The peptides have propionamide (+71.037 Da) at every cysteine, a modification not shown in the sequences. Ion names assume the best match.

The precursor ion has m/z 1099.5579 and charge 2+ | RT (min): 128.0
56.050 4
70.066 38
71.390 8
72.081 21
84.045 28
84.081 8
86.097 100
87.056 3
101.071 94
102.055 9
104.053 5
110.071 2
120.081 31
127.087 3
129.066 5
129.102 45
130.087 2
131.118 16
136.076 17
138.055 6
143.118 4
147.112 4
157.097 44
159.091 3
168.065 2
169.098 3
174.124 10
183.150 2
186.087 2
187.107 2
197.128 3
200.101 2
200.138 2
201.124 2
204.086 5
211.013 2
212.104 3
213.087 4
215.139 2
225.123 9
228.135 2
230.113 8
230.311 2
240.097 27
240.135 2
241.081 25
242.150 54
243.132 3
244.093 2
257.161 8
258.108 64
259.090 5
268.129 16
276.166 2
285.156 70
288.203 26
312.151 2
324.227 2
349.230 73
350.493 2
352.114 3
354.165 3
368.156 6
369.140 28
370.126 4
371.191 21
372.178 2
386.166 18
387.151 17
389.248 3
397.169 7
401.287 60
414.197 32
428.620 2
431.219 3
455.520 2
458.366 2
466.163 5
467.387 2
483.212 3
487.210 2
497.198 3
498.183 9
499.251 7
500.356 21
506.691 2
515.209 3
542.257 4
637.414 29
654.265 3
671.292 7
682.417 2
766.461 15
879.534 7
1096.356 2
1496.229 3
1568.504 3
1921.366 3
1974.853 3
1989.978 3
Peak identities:
* 86.10 = imm(L/I)
* 101.07 = imm(Q)
* 285.16 = b2+
* 258.11 = int QE
* 401.29 = y3+
* 129.10 = a1+
* 157.10 = b1+
* 414.20 = b3+
* 637.41 = y5+
* 84.05 = imm(E-H2O)
* 369.14 = int EQE-H2O
* 240.10 = int QE-H2O
* 288.20 = y2+
* 241.08 = int EE-H2O
* 72.08 = imm(V)
* 500.36 = y4+
* 386.17 = int QEQ
* 136.08 = imm(Y)
* 387.15 = int EQE
* 268.13 = b2-NH3+
* 766.46 = y6+
* 225.12 = int EL-H2O
* 102.06 = imm(E)
* 257.16 = a2+
* 230.11 = int QE-CO
* 397.17 = b3-NH3+
* 879.53 = y7+
* 368.16 = int QEQ-H2O
* 259.09 = int EE
* 542.26 = b4+
* 515.21 = int QEQE
* 354.17 = int EEL-H2O
* 243.13 = int EL
* 87.06 = imm(N)
* 215.14 = int EL-CO
* 110.07 = imm(H)
* 372.18 = int EEL
* 244.09 = int EN
Putative peptide: (+43.01)-LQEQEELENYIEHVLLR
ID confidence: favoured, 70%
Precursor neutral mass: 2197.101 Da

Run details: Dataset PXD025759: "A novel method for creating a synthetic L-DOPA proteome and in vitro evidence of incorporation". Taxon: Homo sapiens. Experimental condition: strain: SH-SY5Y; material: cell lysate tryptic digest (pooled, untreated cells); treatment: none (unconverted control digest); dose: none. Enzyme used for proteolysis: trypsin. The mass spectrometer was Q Exactive.